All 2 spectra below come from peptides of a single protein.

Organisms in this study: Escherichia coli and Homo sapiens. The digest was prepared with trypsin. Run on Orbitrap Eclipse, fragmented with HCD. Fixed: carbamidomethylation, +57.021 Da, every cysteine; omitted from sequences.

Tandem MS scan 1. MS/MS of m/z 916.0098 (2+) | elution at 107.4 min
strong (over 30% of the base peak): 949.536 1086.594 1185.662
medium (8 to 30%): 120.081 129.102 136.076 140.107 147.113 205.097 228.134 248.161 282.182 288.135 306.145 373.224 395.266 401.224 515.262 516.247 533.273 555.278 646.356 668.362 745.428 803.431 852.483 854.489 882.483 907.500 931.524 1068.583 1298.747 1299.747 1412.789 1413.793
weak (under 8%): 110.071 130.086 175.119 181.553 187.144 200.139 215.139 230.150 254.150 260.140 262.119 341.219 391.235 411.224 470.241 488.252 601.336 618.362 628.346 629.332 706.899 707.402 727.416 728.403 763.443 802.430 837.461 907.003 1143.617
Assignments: 147.113 -> y(1), 248.161 -> y(2), 411.224 -> y(3), 555.278 -> y(5), 668.362 -> y(6), 852.483 -> y(7), 949.536 -> y(8), 1086.594 -> y(9), 1185.662 -> y(10), 1298.747 -> y(11), 1412.789 -> y(12), 706.899 -> y(12)(2+), 763.443 -> y(13)(2+), 205.097 -> b(2), 306.145 -> b(3), 533.273 -> b(5), 646.356 -> b(6), 745.428 -> b(7), 882.483 -> b(8), 129.102 -> y(1)-18, 130.086 -> y(1)-17, 230.150 -> y(2)-18, 931.524 -> y(8)-18, 1068.583 -> y(9)-18, 288.135 -> b(3)-18, 515.262 -> b(5)-18, 516.247 -> b(5)-17, 628.346 -> b(6)-18, 629.332 -> b(6)-17, 727.416 -> b(7)-18, 728.403 -> b(7)-17, 618.362 -> a(6), 854.489 -> a(8), 907.003 -> prec-18(2+), 907.500 -> prec-17(2+), 187.144 -> int(TI-28), 200.139 -> int(IN-28), 215.139 -> int(TI), 228.134 -> int(IN), 282.182 -> int(PK[Propionyl]), 341.219 -> int(INI), 395.266 -> int(PK[Propionyl]L), 110.071 -> H immonium, 120.081 -> F immonium, 136.076 -> Y immonium, 707.402 -> y(12)(2+) M+1, 1299.747 -> y(11) M+1, 1413.793 -> y(12) M+1
Top candidate: FGTINIVHPK[Propionyl]LGSYTK (fairly high, 90%)

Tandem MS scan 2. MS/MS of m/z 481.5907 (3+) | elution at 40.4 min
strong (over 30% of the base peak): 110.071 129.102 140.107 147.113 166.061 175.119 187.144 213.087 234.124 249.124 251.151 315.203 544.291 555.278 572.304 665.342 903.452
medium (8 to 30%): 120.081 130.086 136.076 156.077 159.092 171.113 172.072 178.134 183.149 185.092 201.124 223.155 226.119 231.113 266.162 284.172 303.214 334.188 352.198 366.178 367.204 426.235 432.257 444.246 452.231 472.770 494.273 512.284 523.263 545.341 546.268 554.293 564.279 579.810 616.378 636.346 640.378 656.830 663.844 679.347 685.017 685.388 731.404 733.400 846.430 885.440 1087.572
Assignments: 175.119 -> y(1), 303.214 -> y(2), 432.257 -> y(3), 545.341 -> y(4), 616.378 -> y(5), 731.404 -> y(6), 846.430 -> y(7), 903.452 -> y(8), 452.231 -> y(8)(2+), 1087.572 -> y(9), 544.291 -> y(9)(2+), 579.810 -> y(10)(2+), 665.342 -> y(12)(2+), 171.113 -> b(2), 885.440 -> y(8)-18, 656.830 -> y(12)-17(2+)
Top candidate: IGNAK[Propionyl]GDDALEKR (fairly high, 90%)

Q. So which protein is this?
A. Phosphoserine aminotransferase (PSAT1, Q9Y617, Homo sapiens).

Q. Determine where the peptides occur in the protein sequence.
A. FGTINIVHPKLGSYTK (118-133), IGNAKGDDALEKR (307-319).

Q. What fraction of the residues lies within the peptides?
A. The sequence coverage is 29 of 370 residues, equal to 8%.